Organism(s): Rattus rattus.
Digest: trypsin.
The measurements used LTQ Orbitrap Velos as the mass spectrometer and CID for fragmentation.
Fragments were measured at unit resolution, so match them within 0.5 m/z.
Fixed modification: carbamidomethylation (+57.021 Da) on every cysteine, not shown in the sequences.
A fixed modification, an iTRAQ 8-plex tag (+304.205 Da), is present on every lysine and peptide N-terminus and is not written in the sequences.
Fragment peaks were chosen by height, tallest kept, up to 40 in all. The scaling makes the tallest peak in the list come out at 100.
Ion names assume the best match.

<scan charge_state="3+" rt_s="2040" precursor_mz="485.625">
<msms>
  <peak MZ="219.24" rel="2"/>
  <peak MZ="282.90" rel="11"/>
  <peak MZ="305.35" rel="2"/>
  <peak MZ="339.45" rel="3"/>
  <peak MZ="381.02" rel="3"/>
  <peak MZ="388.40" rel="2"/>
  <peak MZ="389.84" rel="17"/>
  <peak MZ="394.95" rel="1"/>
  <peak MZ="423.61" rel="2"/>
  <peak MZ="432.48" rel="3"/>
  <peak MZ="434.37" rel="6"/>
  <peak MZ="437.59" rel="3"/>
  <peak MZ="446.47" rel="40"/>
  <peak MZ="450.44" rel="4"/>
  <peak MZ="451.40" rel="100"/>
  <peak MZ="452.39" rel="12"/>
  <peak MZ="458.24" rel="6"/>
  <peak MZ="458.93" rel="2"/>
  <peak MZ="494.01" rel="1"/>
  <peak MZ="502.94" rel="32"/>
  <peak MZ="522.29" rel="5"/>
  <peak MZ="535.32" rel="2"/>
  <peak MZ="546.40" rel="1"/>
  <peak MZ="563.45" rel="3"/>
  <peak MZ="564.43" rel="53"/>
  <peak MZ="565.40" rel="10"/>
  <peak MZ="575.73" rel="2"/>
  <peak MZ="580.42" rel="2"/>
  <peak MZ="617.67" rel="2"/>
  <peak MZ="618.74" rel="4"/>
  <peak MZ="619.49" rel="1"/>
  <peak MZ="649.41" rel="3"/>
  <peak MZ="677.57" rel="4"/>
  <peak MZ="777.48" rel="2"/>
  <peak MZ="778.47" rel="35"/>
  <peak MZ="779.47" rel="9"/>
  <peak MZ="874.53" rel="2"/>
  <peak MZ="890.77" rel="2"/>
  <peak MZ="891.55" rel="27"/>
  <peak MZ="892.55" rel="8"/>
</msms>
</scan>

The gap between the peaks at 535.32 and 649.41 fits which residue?
Observed 114.09, residue mass 114.04, matched to asparagine (N).

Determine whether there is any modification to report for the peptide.
No modification to report.

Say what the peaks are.
282.90: y2(2+), 339.45: y3(2+), 389.84: b4(2+), 446.47: b5(2+), 451.40: y1, 452.39: y1 isotope, 502.94: b6(2+), 535.32: b2, 564.43: y2, 565.40: y2 isotope, 649.41: b3, 677.57: y3, 778.47: b4, 779.47: b4 isotope, 891.55: b5, 892.55: b5 isotope

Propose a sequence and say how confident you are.
ETNELLK
Confidence in the match: fairly high, 85%
Also possible: none

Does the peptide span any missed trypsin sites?
Missed cleavages: none.

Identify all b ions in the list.
b2, b3, b4, b5 and b6.